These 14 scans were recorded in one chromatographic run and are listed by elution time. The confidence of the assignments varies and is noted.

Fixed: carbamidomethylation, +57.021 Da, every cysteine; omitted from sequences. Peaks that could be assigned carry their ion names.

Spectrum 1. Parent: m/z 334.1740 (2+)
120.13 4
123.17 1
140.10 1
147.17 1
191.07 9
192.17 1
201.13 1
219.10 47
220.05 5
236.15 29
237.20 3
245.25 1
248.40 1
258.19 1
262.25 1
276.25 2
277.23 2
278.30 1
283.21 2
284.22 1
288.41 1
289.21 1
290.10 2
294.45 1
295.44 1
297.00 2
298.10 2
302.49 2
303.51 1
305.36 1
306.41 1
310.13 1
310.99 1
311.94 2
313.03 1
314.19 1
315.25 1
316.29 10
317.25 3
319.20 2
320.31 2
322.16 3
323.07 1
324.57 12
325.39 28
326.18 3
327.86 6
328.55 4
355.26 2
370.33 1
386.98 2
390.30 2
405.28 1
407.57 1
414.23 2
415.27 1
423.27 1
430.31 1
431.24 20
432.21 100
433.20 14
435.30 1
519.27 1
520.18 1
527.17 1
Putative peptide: unidentified

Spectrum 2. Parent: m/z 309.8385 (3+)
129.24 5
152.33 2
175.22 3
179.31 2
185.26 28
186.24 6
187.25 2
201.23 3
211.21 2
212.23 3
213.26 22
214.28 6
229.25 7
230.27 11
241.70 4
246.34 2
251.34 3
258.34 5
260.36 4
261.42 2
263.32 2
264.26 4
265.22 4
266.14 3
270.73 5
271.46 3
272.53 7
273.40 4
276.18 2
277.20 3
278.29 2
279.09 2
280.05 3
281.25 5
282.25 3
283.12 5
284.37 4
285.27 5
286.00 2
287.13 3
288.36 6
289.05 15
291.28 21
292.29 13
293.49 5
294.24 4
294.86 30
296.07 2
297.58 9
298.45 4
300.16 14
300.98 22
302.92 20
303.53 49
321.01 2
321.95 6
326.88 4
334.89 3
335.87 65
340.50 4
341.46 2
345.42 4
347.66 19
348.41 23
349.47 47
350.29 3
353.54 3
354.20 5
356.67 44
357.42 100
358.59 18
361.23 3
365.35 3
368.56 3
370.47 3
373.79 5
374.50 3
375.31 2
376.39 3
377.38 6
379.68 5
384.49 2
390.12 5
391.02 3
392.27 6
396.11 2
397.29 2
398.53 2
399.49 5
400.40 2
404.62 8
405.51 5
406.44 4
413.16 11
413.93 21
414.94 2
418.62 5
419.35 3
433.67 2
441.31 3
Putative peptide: no peptide assigned

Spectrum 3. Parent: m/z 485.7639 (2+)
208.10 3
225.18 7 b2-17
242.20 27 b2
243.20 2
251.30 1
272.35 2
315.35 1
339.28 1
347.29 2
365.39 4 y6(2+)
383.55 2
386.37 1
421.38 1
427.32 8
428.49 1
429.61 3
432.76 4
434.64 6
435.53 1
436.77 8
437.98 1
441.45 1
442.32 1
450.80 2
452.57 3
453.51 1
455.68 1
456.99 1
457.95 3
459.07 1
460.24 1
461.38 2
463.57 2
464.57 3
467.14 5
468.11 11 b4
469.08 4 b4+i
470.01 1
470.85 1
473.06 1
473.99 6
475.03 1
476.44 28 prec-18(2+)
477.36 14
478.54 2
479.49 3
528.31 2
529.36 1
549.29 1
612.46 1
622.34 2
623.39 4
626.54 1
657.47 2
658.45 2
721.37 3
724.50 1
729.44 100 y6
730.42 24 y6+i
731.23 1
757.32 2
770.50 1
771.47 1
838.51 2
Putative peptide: LQPEKQEV 80%

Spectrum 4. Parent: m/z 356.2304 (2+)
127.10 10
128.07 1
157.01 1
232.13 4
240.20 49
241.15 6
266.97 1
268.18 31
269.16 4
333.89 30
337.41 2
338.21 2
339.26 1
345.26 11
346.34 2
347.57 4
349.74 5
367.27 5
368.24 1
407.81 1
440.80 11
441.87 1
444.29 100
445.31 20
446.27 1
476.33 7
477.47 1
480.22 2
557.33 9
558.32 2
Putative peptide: unidentified

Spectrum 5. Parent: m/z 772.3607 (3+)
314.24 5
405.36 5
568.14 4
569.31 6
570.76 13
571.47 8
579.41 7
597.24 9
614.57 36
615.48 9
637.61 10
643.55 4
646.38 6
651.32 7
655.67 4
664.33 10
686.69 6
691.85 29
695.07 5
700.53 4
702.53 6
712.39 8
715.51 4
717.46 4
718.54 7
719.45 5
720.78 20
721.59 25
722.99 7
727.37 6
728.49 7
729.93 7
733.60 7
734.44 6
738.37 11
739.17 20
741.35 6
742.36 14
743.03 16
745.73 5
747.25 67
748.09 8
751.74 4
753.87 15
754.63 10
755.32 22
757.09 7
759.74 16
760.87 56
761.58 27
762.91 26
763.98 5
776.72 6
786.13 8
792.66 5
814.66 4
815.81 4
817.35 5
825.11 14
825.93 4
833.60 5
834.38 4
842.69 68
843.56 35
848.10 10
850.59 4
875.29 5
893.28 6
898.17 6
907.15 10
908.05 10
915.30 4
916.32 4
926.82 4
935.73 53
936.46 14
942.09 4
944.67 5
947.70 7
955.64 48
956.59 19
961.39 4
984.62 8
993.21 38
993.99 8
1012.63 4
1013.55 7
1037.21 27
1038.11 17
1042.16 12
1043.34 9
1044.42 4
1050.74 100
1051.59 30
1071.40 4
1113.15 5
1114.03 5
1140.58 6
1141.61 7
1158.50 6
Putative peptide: no confident match

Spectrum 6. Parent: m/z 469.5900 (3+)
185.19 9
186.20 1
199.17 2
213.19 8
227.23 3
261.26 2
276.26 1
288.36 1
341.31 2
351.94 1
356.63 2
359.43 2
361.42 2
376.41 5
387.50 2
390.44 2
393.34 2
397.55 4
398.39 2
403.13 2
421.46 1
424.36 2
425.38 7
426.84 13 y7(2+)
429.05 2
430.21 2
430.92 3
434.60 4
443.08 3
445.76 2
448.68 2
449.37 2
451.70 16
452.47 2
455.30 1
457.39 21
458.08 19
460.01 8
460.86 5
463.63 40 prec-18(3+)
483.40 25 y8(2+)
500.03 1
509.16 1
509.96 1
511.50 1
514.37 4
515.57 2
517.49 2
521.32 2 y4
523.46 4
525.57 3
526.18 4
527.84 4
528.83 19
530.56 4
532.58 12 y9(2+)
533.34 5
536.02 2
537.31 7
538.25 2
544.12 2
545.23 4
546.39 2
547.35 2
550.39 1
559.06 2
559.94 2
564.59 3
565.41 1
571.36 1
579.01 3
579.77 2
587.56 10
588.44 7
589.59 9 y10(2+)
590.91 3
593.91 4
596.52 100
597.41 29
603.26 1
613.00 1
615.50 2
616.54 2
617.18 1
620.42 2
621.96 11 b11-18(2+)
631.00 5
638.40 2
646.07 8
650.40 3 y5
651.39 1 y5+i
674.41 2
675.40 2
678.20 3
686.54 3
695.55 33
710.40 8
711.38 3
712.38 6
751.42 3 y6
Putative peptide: QTLVLTTEMKDK 98%

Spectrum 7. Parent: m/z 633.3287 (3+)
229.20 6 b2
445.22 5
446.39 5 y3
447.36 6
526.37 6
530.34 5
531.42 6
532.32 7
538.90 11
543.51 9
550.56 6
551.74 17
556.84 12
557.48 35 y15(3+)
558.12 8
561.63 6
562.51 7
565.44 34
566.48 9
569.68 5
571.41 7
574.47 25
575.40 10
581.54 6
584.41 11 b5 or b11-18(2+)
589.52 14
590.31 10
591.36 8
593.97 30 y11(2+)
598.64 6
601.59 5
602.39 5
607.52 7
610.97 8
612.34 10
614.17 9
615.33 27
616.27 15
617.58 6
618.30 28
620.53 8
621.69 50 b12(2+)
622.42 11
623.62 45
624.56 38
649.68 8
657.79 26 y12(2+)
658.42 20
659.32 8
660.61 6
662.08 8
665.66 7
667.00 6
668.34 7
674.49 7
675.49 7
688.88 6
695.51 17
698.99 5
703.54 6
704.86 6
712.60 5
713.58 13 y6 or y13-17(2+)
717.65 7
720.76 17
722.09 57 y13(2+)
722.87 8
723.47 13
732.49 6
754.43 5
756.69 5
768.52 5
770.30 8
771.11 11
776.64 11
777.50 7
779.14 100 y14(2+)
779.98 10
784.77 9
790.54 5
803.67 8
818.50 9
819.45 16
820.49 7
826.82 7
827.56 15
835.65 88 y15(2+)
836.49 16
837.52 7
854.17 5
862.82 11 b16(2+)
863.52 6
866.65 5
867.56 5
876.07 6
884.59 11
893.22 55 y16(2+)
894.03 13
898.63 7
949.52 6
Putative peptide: IDINQQSEVTGGPLRDR 98%

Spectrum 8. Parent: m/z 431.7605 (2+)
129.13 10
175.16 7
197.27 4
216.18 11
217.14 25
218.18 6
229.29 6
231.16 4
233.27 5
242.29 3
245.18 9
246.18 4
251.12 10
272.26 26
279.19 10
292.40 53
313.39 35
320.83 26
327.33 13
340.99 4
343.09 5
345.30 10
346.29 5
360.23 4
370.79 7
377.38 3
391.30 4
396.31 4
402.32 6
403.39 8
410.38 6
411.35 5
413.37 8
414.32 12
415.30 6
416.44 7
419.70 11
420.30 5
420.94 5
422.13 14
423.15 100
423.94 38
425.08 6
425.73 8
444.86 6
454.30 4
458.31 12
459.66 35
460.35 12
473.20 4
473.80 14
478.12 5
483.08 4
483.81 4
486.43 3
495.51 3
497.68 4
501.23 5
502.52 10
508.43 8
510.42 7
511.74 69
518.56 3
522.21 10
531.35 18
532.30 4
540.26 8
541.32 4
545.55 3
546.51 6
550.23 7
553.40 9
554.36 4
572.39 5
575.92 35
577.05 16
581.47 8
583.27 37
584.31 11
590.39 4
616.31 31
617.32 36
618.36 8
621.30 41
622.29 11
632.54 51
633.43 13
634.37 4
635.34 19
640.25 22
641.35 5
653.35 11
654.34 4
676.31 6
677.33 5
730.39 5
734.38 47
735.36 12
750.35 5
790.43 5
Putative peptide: not identified

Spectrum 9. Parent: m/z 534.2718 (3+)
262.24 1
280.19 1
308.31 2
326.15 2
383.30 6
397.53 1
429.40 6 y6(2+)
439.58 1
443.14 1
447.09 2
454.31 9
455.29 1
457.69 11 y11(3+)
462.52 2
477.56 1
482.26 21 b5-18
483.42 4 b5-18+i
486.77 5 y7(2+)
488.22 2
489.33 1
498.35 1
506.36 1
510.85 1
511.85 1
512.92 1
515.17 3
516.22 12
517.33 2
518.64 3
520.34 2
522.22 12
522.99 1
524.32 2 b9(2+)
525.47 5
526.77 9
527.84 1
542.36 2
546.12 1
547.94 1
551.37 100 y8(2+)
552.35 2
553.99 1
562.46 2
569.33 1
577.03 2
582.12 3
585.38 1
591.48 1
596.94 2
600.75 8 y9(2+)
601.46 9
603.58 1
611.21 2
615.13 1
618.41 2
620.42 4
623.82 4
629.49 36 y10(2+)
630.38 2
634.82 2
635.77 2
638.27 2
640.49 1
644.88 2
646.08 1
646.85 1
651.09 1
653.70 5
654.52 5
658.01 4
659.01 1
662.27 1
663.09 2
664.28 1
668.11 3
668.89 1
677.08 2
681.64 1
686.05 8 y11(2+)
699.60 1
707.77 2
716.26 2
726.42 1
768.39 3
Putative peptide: ETLGVEDFRPYFK 90%

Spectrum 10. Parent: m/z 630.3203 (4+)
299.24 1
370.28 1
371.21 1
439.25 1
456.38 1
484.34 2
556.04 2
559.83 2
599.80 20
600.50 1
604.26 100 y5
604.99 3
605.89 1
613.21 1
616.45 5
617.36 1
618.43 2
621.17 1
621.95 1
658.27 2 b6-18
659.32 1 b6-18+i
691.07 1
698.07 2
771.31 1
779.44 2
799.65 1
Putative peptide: DLINGYTIRCSNHQELLACLK 60%

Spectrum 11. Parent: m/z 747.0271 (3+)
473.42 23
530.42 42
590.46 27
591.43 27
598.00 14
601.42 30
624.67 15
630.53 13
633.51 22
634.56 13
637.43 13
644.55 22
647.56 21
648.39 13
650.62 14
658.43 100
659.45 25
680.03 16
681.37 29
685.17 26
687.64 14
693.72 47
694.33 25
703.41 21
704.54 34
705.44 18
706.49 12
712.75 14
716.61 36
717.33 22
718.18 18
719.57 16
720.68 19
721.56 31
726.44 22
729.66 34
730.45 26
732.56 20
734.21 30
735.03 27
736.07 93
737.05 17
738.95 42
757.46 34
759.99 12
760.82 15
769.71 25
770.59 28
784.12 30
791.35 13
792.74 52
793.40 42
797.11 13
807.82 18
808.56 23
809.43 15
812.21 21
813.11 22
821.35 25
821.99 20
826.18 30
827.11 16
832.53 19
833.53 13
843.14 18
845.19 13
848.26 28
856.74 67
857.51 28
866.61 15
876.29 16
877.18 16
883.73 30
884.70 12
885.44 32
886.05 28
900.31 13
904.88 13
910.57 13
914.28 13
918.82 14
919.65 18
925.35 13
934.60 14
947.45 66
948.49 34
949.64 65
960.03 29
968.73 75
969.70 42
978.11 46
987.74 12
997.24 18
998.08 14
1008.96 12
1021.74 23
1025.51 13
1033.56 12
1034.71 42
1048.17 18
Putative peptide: not identified

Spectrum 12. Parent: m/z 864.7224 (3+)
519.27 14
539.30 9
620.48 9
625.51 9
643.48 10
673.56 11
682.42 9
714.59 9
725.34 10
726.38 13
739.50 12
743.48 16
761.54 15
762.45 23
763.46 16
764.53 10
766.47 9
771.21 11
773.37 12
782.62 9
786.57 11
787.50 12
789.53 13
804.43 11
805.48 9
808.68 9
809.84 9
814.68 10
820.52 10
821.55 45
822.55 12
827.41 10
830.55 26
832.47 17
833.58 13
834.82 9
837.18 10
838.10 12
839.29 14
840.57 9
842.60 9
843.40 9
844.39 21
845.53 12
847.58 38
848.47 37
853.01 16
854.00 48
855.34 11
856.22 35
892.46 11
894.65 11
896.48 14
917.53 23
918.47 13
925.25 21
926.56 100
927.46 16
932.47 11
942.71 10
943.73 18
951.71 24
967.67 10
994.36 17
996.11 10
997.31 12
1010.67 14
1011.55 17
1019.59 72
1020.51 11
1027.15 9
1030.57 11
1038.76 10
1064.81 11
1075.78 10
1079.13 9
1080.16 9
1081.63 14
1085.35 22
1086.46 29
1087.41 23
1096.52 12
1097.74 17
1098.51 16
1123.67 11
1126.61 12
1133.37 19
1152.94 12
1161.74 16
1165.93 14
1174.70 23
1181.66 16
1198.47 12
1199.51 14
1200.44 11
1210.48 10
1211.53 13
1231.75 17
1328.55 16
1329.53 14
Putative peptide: unknown

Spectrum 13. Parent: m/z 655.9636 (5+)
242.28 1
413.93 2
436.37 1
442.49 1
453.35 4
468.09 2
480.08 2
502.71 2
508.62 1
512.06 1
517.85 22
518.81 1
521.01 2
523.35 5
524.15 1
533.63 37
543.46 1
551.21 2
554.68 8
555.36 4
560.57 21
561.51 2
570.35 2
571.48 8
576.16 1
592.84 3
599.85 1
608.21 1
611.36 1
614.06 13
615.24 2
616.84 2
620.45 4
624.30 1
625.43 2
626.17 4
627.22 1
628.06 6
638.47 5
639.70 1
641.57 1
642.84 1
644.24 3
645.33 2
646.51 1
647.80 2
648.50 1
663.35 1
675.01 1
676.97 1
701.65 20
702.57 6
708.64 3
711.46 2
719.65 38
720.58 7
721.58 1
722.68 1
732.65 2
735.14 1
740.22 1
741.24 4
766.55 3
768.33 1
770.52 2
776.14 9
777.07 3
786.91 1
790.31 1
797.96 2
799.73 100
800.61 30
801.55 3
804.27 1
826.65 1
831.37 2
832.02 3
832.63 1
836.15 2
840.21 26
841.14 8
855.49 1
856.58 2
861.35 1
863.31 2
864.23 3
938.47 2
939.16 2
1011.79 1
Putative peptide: none found

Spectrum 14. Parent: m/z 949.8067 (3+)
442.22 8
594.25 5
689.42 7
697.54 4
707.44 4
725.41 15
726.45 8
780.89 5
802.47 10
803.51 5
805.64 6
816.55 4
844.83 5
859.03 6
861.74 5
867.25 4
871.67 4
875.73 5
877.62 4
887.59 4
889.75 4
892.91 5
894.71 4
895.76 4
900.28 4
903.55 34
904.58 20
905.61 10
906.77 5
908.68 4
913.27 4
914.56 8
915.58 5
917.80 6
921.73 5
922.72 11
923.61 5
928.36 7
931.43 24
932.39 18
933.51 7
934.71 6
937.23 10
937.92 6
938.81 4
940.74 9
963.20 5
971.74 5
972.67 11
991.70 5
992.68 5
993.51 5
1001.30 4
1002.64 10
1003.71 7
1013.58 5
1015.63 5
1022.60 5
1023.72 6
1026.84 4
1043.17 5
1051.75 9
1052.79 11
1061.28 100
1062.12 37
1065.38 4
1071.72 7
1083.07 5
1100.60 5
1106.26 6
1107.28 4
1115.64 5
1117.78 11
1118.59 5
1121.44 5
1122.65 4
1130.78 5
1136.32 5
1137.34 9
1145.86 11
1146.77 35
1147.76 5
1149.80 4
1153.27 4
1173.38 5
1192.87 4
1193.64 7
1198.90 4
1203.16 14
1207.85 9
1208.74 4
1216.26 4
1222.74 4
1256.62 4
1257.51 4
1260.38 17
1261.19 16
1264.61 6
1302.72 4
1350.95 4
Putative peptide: unidentified

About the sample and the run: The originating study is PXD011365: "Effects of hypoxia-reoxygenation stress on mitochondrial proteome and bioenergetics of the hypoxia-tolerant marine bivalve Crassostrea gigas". The sample comes from Magallana gigas. Sample conditions: material: gill mitochondria; extract: phosphoprotein-enriched mitochondrial proteins. Cleaved with trypsin. Peptide fragmentation: CID. The fragment scans are low resolution (about ±0.5 m/z).